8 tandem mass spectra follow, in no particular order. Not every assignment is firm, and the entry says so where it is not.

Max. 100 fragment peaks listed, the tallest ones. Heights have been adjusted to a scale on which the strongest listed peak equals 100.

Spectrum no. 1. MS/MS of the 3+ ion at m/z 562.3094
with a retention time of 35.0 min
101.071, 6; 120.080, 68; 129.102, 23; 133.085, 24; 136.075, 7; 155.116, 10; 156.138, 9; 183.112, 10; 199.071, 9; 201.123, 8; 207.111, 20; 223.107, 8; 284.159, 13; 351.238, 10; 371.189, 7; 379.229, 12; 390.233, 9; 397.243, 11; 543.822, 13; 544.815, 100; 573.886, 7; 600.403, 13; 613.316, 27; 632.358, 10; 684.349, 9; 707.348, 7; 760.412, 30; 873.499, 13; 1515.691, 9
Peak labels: 390.23 (y(4)) | 632.36 (y(6) +EI) | 760.41 (y(7) +Q) | 873.50 (y(8) +I) | 183.11 (b(2) +[Delta:H(2)C(2)]-VG) | 284.16 (b(3) +T) | 397.24 (b(4) +I) | 613.32 (b(6) +TD) | 684.35 (b(7) +A) | 129.10 (y(1)-H2O) | 379.23 (b(4)-H2O) | 155.12 (a(2)) | 371.19 (int. IQE) | 101.07 (imm(Q))
Possible identities: {"[Delta:H(2)C(2)]-VGTITDAQIQEIAATK": "strong, 90%"}
Theoretical neutral mass: 1683.9043 Da
Share of listed intensity explained: 38%
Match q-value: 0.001

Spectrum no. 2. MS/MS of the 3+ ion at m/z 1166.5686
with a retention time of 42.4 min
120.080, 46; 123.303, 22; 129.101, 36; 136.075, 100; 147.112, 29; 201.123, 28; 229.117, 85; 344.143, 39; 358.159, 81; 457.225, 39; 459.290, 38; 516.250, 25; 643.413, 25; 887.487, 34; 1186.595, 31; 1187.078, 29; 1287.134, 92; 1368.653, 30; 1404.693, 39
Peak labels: 147.11 (y(1) +K) | 459.29 (y(4) +IQA) | 643.41 (y(6) +AL) | 1187.08 (y(22)++) | 1287.13 (y(24)++ +AE) | 1368.65 (y(25)++ +Y) | 229.12 (b(2) +LD) | 358.16 (b(3) +E) | 457.23 (b(4) +V) | 129.10 (y(1)-H2O) | 201.12 (a(2)) | 344.14 (int. DEV) | 120.08 (imm(F)) | 136.08 (imm(Y))
Possible identities: {"LDEVYAAYAEPDADFDALAKEQ[Deamidated]GELEALIQAK": "weak, 60%", "LDEVYAAYAEPDADFDALAKEQGELEALIQAK at M+1": "very weak, 10%"}
A deamidated peptide is hard to tell from a heavier isotope of the unmodified one.

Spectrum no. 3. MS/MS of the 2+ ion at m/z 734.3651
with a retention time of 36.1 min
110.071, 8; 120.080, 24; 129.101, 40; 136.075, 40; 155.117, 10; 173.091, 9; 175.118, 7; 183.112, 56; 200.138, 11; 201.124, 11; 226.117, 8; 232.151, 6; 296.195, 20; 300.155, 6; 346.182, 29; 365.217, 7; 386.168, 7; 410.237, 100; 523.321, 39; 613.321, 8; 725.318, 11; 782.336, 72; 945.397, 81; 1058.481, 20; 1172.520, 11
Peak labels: 175.12 (y(1) +R) | 346.18 (y(3) +GN) | 725.32 (y(6) +TYD) | 782.34 (y(7) +G) | 945.40 (y(8) +Y) | 1058.48 (y(9) +L) | 1172.52 (y(10) +N) | 183.11 (b(2) +[Delta:H(2)C(2)]-VG) | 296.20 (b(3) +L) | 410.24 (b(4) +N) | 523.32 (b(5) +L) | 155.12 (a(2)) | 136.08 (imm(Y))
Possible identities: {"[Delta:H(2)C(2)]-VGLNLYGTYDGNR": "strong, 90%"}
Theoretical neutral mass: 1466.7154 Da
Share of listed intensity explained: 78%
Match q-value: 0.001

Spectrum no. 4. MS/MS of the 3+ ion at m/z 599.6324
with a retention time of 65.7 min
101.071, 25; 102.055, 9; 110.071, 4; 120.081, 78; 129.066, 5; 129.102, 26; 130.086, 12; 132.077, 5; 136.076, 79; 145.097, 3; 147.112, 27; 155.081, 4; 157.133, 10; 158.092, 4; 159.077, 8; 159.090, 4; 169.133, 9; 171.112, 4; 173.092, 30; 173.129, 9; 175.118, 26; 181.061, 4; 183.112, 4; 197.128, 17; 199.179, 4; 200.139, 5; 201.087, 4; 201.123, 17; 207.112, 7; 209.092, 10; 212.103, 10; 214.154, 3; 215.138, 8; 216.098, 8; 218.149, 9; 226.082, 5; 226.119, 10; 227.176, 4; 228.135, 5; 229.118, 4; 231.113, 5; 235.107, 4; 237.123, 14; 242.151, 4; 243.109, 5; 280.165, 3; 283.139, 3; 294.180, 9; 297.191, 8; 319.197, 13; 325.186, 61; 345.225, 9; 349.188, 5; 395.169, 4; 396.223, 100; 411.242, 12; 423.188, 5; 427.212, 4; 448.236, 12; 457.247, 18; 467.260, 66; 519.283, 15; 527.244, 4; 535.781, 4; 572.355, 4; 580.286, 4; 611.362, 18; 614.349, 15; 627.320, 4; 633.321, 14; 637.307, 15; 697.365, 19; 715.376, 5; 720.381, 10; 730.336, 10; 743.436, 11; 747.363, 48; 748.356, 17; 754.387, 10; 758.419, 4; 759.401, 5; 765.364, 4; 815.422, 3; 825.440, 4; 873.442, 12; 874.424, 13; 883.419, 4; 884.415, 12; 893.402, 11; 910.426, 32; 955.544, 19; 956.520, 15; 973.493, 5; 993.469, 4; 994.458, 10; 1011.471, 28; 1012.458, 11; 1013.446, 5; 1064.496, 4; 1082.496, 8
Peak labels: 147.11 (y(1) +K) | 218.15 (y(2) +A) | 319.20 (y(3) +T) | 448.24 (y(4) +E) | 633.32 (y(6) +NA) | 747.36 (y(7) +N) | 910.43 (y(8) +Y) | 1011.47 (y(9) +T) | 197.13 (b(2) +[Delta:H(2)C(2)]-LG) | 325.19 (b(3) +Q) | 396.22 (b(4) +A) | 467.26 (b(5) +A) | 715.38 (b(7) +FT) | 129.10 (y(1)-H2O) | 130.09 (y(1)-NH3) | 200.14 (y(2)-H2O) | 201.12 (y(2)-NH3) | 730.34 (y(7)-NH3) | 893.40 (y(8)-NH3) | 993.47 (y(9)-H2O) | 1064.50 (y(10)-H2O) | 697.37 (b(7)-H2O) | 169.13 (a(2)) | 297.19 (a(3)) | 145.10 (int. TA-CO) | 155.08 (int. TA-H2O) | 173.09 (int. TA) | 201.09 (int. AE) | 101.07 (imm(Q)) | 102.06 (imm(E)) | 120.08 (imm(F)) | 136.08 (imm(Y))
Possible identities: {"[Delta:H(2)C(2)]-LGQAAFTATYNNAETAK": "strong, 90%"}
Theoretical neutral mass: 1795.8741 Da
Share of listed intensity explained: 60%
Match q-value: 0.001

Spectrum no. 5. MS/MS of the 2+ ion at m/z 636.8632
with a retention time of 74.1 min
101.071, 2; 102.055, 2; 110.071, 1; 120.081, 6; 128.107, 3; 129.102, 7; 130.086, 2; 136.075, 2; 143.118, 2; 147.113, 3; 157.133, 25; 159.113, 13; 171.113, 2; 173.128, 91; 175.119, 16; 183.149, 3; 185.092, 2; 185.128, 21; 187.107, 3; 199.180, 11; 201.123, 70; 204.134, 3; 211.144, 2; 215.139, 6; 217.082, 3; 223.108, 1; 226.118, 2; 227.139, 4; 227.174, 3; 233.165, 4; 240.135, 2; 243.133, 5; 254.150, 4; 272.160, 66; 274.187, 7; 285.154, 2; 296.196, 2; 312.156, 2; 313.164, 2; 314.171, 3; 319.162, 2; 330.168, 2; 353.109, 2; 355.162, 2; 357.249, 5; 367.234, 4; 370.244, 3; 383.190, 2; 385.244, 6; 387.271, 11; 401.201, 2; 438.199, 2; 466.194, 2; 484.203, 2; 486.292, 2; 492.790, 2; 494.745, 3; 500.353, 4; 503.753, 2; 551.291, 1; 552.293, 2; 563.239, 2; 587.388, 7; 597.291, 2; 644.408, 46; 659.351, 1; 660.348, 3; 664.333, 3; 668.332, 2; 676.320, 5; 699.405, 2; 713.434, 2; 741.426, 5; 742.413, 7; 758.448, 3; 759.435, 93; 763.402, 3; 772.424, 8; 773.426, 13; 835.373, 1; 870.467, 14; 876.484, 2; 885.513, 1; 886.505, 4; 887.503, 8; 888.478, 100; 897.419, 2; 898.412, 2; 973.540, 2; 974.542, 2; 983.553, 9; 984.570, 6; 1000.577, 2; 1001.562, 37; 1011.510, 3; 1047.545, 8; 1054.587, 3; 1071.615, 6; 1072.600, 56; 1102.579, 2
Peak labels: 175.12 (y(1) +R) | 274.19 (y(2) +V) | 387.27 (y(3) +L) | 500.35 (y(4) +I) | 587.39 (y(5) +S) | 644.41 (y(6) +G) | 759.44 (y(7) +N[Deamidated]) | 888.48 (y(8) +E) | 1001.56 (y(9) +L) | 1072.60 (y(10) +A) | 201.12 (b(2) +SI) | 272.16 (b(3) +A) | 385.24 (b(4) +L) | 370.24 (y(3)-NH3) | 741.43 (y(7)-H2O) | 742.41 (y(7)-NH3) | 870.47 (y(8)-H2O) | 983.55 (y(9)-H2O) | 1054.59 (y(10)-H2O) | 254.15 (b(3)-H2O) | 367.23 (b(4)-H2O) | 173.13 (a(2)) | 357.25 (a(4)) | 157.13 (int. IA-CO) | 185.13 (int. IA) | 199.18 (int. IL-CO) | 215.14 (int. LE-CO) | 227.17 (int. IL) | 243.13 (int. LE) | 314.17 (int. ALE) | 102.06 (imm(E))
Possible identities: {"SIALEN[Deamidated]GSILVR": "very strong, 99%"}
Theoretical neutral mass: 1271.7085 Da
Share of listed intensity explained: 78%
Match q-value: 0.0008

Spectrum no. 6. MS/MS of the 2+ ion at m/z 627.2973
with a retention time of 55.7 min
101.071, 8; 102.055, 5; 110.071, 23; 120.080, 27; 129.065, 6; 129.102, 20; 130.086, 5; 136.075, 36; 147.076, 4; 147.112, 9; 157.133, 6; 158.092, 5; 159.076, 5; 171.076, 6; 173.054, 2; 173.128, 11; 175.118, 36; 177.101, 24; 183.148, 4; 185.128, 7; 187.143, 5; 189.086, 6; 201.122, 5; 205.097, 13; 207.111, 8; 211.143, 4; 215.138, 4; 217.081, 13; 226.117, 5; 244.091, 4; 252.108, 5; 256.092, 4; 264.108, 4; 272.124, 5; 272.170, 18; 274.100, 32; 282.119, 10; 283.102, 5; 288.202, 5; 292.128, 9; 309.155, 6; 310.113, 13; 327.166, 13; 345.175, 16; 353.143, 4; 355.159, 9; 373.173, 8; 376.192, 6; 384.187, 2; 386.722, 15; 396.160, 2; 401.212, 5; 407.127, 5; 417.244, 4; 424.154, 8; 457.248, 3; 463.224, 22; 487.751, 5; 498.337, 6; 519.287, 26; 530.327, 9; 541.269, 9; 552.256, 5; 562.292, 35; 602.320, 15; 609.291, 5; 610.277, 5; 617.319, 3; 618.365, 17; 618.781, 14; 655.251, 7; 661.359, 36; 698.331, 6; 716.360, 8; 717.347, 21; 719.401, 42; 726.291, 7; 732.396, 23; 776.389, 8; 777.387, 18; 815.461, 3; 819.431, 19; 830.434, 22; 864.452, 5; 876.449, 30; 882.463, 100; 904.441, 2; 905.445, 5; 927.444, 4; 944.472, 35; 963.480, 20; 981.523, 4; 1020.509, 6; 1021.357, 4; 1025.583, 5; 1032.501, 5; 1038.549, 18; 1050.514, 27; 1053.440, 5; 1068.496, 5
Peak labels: 175.12 (y(1) +R) | 417.24 (y(3) +LE) | 602.32 (y(5) +NA) | 717.35 (y(6) +D) | 830.43 (y(7) +L) | 944.47 (y(8) +N) | 541.27 (y(9)++ +H) | 173.05 (b(2) +N[Deamidated]G) | 310.11 (b(3) +H) | 424.15 (b(4) +N) | 158.09 (y(1)-NH3) | 927.44 (y(8)-NH3) | 407.13 (b(4)-NH3) | 282.12 (a(3)) | 396.16 (a(4)) | 618.78 (prec-NH3++) | 102.06 (imm(E)) | 110.07 (imm(H))
Possible identities: {"N[Deamidated]GHNLDNALER": "very strong, 98%"}
Theoretical neutral mass: 1252.5796 Da
Share of listed intensity explained: 19%
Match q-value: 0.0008

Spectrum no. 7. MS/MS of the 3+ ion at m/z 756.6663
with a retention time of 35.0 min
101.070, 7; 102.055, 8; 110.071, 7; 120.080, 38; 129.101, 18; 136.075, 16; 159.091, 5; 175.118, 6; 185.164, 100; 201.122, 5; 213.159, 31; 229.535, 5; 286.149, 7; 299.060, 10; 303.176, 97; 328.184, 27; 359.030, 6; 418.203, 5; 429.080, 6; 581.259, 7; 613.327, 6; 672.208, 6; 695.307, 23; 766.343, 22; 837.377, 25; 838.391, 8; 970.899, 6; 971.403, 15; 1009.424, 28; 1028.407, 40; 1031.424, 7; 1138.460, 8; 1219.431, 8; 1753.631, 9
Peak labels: 175.12 (y(1) +R) | 303.18 (y(2) +Q) | 418.20 (y(3) +D) | 581.26 (y(4) +Y) | 695.31 (y(5) +N) | 766.34 (y(6) +A) | 837.38 (y(7) +A) | 1009.42 (y(9) +GD) | 1138.46 (y(10) +E) | 970.90 (y(17)++) | 1028.41 (y(18)++ +D) | 213.16 (b(2) +LV) | 328.18 (b(3) +D) | 1031.42 (b(9)) | 286.15 (y(2)-NH3) | 185.16 (a(2)) | 101.07 (imm(Q)) | 102.06 (imm(E)) | 120.08 (imm(F)) | 136.08 (imm(Y)) | 971.40 (y(17)++ 13C)
Possible identities: {"LVDFNTGDFVEGDAANYDQR with a sodium ion in place of a proton (+21.982 Da) (unlocalised)": "strong, 90%"}

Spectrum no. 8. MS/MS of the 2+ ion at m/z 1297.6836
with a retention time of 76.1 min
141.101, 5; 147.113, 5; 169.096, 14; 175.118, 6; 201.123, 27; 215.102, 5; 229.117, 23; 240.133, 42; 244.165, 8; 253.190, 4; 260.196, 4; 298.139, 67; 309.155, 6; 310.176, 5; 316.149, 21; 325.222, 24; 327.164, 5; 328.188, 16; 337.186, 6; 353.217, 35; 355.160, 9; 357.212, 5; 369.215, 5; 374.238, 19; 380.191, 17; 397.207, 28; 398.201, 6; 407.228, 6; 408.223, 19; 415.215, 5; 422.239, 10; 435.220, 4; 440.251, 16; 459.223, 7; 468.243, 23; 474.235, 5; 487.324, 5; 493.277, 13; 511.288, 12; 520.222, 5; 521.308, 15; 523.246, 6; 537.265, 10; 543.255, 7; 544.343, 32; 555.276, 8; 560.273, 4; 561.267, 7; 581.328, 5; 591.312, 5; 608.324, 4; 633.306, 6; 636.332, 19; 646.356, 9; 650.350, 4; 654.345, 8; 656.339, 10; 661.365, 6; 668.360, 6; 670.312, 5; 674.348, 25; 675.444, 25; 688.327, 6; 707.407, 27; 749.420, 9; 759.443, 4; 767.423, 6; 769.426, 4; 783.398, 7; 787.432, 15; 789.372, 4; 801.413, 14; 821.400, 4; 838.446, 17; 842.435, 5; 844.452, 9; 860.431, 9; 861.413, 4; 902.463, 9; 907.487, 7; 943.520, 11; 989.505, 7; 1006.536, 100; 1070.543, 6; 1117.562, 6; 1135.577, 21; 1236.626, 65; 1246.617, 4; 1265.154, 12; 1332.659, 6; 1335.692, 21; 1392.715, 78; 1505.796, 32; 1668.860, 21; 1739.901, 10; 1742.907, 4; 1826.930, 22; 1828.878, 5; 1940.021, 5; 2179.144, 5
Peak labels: 147.11 (y(1) +K) | 260.20 (y(2) +L) | 374.24 (y(3) +N) | 487.32 (y(4) +I) | 544.34 (y(5) +G) | 707.41 (y(6) +Y) | 838.45 (y(7) +M) | 1006.54 (y(9) +PA) | 1135.58 (y(10) +E) | 1236.63 (y(11) +T) | 1335.69 (y(12) +V) | 1392.72 (y(13) +G) | 1505.80 (y(14) +L) | 1668.86 (y(15) +Y) | 1739.90 (y(16) +A) | 1826.93 (y(17) +S) | 1940.02 (y(18) +I) | 2179.14 (y(21) +PAA) | 229.12 (b(2) +DI) | 316.15 (b(3) +S) | 415.22 (b(4) +V) | 654.35 (b(7) +PAA) | 767.42 (b(8) +I) | 357.21 (y(3)-NH3) | 989.51 (y(9)-NH3) | 1117.56 (y(10)-H2O) | 298.14 (b(3)-H2O) | 397.21 (b(4)-H2O) | 636.33 (b(7)-H2O) | 749.42 (b(8)-H2O) | 907.49 (b(10)-H2O) | 1070.54 (b(11)-H2O) | 201.12 (a(2)) | 141.10 (int. PA-CO) | 169.10 (int. PA) | 240.13 (int. PAA) | 353.22 (int. PAAI) | 435.22 (int. ISAY) | 440.25 (int. PAAIS) | 511.29 (int. PAAISA) | 520.22 (int. PAMYG) | 633.31 (int. PAMYGI)
Possible identities: {"DISVPAAISAYLGVTEPAMYGINLK at M+1": "very strong, 99%"}
Theoretical neutral mass: 2592.3509 Da
Share of listed intensity explained: 63%
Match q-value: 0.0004

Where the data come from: Sample: Vibrio cholerae O1 biovar El Tor str. N16961. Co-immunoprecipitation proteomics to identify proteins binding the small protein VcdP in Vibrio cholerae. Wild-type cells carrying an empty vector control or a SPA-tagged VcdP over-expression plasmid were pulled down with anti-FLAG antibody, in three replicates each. For digestion, trypsin was used. Note that the data were acquired on Q Exactive Plus with HCD fragmentation.